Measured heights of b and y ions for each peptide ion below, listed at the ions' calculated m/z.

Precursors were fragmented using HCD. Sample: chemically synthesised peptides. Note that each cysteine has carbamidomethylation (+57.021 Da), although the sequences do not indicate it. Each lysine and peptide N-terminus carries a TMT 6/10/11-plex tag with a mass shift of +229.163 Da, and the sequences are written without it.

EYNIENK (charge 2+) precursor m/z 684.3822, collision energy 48
359.213	100	b1
376.276	24	y1
490.319	24	y2
522.276	39	b2
619.361	13	y3
636.319	64	b3
732.445	4	y4
749.403	10	b4
846.488	5	y5
878.446	5	b5

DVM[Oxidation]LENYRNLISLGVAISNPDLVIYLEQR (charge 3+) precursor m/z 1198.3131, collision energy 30
303.178	25	y2
708.367	25	y5
803.927	25	b11++
821.452	25	y6
932.495	25	b14++
982.030	75	b15++
1017.548	100	b16++
1033.604	50	y8
1074.090	75	b17++
1117.606	50	b18++
1174.628	75	b19++
1245.684	100	y10
1280.668	50	b21++
1359.727	25	y11
1446.759	75	y12

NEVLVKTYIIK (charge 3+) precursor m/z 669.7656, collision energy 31
344.213	29	b1
376.276	86	y1
473.256	57	b2
489.360	71	y2
571.371	100	b6++
572.324	43	b3
602.444	57	y3
612.410	43	y6++
621.895	86	b7++
661.944	43	y7++
685.408	43	b4
703.426	100	b8++
718.486	43	y8++
759.968	100	b9++
765.507	57	y4
768.020	71	y9++
784.477	29	b5
816.510	57	b10++
832.542	43	y10++
866.555	57	y5

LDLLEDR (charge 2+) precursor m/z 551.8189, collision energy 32
175.119	100	y1
290.146	97	y2
343.254	14	b1
419.188	4	y3
458.281	64	b2
532.273	5	y4
571.365	35	b3
645.357	53	y5
684.449	35	b4
760.384	17	y6
813.492	84	b5
928.519	76	b6

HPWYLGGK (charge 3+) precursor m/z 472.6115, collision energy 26
302.205	5	y4++
325.684	44	b3++
367.229	34	b1
376.276	5	y1
407.216	47	b4++
433.297	17	y2
463.758	9	b5++
490.319	100	y3
492.269	3	b6++
525.303	4	y7++
603.403	40	y4
650.361	18	b3
766.466	21	y5
813.424	16	b4

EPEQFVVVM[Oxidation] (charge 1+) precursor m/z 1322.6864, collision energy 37
166.053	4	y1
265.122	4	y2
359.213	86	b1
456.266	9	b2
585.308	42	b3
713.367	83	b4
860.435	100	b5
959.504	70	b6
1058.572	31	b7
1157.640	5	b8

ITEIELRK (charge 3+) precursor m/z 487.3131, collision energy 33
266.692	1	y2++
323.234	100	y3++
343.254	6	b1
376.276	14	y1
444.302	36	b2
508.819	1	y6++
542.832	4	b7++
559.343	11	y7++
573.345	30	b3
686.429	10	b4
815.471	25	b5

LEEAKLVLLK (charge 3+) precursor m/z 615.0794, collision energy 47
343.254	37	b1
376.276	100	y1
472.297	37	b2
489.360	57	y2
515.321	49	b5++
571.863	50	b6++
586.431	4	y6++
601.339	43	b3
602.444	45	y3
621.397	30	b7++
672.377	29	b4
677.939	15	b8++
701.512	21	y4
814.596	14	y5